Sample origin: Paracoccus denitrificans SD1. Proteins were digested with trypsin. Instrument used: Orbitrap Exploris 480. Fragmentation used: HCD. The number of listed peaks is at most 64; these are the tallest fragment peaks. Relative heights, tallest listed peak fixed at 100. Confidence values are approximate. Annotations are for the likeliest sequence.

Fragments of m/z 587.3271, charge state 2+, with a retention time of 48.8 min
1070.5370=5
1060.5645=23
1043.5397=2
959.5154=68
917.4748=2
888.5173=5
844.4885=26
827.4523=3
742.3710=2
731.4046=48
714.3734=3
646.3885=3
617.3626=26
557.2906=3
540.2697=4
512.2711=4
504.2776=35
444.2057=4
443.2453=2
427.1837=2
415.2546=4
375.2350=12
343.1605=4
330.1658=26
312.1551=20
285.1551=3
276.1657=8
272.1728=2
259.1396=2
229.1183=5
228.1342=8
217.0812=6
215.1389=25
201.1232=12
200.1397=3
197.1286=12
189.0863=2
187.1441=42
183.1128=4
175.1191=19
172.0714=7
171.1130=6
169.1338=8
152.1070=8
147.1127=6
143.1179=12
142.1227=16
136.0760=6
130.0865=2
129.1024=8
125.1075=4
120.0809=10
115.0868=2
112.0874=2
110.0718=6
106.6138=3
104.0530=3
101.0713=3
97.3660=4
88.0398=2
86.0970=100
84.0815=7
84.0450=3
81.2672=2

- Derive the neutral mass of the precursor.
  The calculation (m/z − 1.00728) × 2 returns 1172.640 Da.

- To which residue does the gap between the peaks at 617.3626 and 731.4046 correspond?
  It works out to 114.0420, which fits asparagine (N) (residue mass 114.0429).

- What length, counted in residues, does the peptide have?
  It has 10 residues.

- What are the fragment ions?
  y1 +R: 175.1191
y2 +T: 276.1657
y3 +V: 375.2350
y4 +E: 504.2776
y5 +I: 617.3626
y6 +N: 731.4046
y7 +L: 844.4885
y8 +D: 959.5154
y9 +T: 1060.5645
b2 +LT: 215.1389
b3 +D: 330.1658
b4 +L: 443.2453
b5 +N: 557.2906
y2-NH3: 259.1396
y6-NH3: 714.3734
y9-NH3: 1043.5397
b2-H2O: 197.1286
b3-H2O: 312.1551
b5-NH3: 540.2697
a2: 187.1441
a4: 415.2546
int. VT-H2O: 183.1128
int. TD-CO: 189.0863
int. LN-CO: 200.1397
int. VT: 201.1232
int. TD: 217.0812
int. LN: 228.1342
int. DL: 229.1183
int. DLN: 343.1605
int. TDLN: 444.2057
imm E-H2O: 84.0450
imm L/I: 86.0970
imm D: 88.0398
imm R-NH3: 112.0874

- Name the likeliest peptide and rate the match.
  {"LTDLNIEVTR": "99%"}

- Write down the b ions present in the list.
  b2, b3, b4 and b5.

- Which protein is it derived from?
  DNA-binding transcriptional regulator NtrC (Pden_4129, A1B9J9), residues 471 to 480.

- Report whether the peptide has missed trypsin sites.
  It has none.

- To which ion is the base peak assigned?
  The ion imm L/I accounts for m/z 86.0970: the immonium ion of leucine or isoleucine.